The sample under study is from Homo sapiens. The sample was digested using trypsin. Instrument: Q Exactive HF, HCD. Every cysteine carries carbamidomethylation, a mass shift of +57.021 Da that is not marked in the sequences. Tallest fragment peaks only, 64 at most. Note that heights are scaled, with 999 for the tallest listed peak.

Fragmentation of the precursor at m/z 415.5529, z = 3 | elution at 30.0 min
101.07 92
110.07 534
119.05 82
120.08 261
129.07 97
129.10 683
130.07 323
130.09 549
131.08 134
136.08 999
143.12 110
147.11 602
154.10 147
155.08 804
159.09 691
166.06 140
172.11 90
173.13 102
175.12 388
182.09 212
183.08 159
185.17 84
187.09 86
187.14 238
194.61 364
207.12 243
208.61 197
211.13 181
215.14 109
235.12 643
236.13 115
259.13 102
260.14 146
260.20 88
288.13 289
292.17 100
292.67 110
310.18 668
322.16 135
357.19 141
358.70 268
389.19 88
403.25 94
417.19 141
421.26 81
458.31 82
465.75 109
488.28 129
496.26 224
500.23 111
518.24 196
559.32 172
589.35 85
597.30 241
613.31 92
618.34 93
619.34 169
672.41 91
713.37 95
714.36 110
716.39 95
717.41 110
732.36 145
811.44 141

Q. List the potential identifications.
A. {"QAPHTITWYK": "very strong"}

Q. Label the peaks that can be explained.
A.
147.11 y1
310.18 y2
496.26 y3
597.30 y4
811.44 y6
129.10 y1-H2O
130.09 y1-NH3
292.17 y2-H2O
465.75 y7-H2O^2+
182.09 b2-H2O
183.08 b2-NH3
417.19 b4-NH3
208.61 b4-H2O^2+
518.24 b5-NH3
259.13 b5-H2O^2+
732.36 b7-NH3
101.07 a1
172.11 a2
187.14 internal TI-CO
207.12 internal PH-CO
215.14 internal TI
235.12 internal PH
260.14 internal TW-CO
288.13 internal TW
110.07 Imm-H
136.08 Imm-Y
159.09 Imm-W